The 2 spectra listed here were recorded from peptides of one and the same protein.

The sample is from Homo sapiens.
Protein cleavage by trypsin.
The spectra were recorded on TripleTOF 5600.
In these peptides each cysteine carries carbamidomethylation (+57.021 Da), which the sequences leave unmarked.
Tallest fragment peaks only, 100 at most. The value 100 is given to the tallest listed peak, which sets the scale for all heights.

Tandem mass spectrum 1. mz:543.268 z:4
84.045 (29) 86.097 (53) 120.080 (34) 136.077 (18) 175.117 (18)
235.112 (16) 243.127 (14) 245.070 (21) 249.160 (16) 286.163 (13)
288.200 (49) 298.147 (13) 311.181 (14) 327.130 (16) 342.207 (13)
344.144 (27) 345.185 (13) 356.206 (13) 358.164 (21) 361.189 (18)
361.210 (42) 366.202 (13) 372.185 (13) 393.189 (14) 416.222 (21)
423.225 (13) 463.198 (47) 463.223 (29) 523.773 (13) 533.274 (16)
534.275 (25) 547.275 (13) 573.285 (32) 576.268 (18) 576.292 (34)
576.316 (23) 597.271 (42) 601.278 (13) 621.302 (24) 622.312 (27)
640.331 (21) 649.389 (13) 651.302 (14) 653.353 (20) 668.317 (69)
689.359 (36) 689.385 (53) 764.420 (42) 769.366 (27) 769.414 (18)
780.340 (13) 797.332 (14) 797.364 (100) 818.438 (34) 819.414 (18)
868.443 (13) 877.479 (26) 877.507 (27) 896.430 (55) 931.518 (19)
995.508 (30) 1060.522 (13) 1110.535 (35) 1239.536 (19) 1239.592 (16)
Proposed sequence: RYYGGAEVVDEIELLCQR
How sure: 99%
Assigned peaks: 84.045 = imm(E-18) | 86.097 = imm(L/I) | 136.077 = imm(Y) | 175.117 = y1 | 344.144 = int(VDE) | 345.185 = y5^2 | 358.164 = int(DEI) | 576.292 = y4 | 597.271 = b5 | 668.317 = b6 | 689.385 = y5 | 769.366 = a7 | 780.340 = b7-17 | 797.364 = b7 | 896.430 = b8 | 931.518 = y7 | 995.508 = b9 | 1110.535 = b10

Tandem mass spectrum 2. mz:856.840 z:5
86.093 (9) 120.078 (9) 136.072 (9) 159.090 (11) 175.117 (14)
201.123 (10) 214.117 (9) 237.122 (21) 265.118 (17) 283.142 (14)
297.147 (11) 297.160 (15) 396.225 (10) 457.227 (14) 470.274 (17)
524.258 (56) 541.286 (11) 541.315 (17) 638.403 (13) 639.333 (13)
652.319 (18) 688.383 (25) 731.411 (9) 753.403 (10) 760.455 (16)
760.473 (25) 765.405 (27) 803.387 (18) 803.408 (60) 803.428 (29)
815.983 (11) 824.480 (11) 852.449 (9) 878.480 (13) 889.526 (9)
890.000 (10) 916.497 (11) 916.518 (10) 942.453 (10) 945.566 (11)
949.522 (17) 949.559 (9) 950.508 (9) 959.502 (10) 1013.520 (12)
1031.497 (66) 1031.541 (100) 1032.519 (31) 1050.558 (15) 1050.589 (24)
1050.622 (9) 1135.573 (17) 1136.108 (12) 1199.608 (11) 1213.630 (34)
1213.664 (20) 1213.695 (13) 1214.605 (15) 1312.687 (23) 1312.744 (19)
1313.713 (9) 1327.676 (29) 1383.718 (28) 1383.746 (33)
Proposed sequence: RALEAFDLDPAQWGVNVQPYSGSPANLAVYTALLQPHDR
How sure: 99%
Assigned peaks: 120.078 = imm(F) | 159.090 = imm(W) | 175.117 = y1 | 214.117 = int(VN) | 237.122 = int(YT-28) | 265.118 = int(YT) | 283.142 = int(PAN) | 396.225 = int(PANL) | 470.274 = b4 | 524.258 = y4 | 541.315 = b5 | 652.319 = y5 | 688.383 = b6 | 765.405 = y6 | 803.408 = b7 | 878.480 = y7 | 916.497 = b8 | 949.522 = y8 | 1013.520 = b9-18 | 1031.497 = b9 | 1050.558 = y9 | 1135.573 = y21^2 | 1199.608 = b11 | 1213.630 = y10 | 1312.687 = y11 | 1327.676 = b12 | 1383.746 = y12

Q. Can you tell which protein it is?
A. Serine hydroxymethyltransferase, mitochondrial (SHMT2, P34897).

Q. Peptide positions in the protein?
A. RYYGGAEVVDEIELLCQR (104-121), RALEAFDLDPAQWGVNVQPYSGSPANLAVYTALLQPHDR (122-160).

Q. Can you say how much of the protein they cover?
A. 11% of the sequence (57 out of 504 residues).